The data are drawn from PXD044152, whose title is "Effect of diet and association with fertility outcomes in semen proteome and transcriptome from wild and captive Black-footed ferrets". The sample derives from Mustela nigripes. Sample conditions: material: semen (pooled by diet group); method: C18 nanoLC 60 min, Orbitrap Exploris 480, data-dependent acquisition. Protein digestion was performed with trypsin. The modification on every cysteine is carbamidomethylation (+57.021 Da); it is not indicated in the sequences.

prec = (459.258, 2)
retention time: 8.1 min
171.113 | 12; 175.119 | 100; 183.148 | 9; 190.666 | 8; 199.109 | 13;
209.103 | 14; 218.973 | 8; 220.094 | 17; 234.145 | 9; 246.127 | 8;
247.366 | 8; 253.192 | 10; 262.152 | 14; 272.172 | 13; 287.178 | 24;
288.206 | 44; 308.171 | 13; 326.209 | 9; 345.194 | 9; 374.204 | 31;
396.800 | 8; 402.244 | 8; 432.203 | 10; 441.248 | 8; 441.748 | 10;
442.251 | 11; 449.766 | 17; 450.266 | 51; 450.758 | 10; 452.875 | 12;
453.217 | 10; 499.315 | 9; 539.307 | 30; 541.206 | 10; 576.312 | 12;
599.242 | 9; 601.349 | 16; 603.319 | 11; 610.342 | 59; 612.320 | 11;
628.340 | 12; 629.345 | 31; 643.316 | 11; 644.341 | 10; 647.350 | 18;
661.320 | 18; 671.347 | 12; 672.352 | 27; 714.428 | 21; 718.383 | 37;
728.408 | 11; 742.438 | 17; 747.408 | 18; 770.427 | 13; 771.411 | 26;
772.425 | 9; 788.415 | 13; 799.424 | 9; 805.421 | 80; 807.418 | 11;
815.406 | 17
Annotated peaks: y1 +R (175.119), y3 +IN (402.244), y4 +H (539.307), y5 +A (610.342), y6 +H (747.408), y6(2+) (374.204), b2 +AV (171.113), b3 +H (308.171), b6 +AHI (629.345)
Peptide matches:
* AVHAHINR, 0.99
Modifications: none
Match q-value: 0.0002
Order not fixed by the main ion series: A1-V2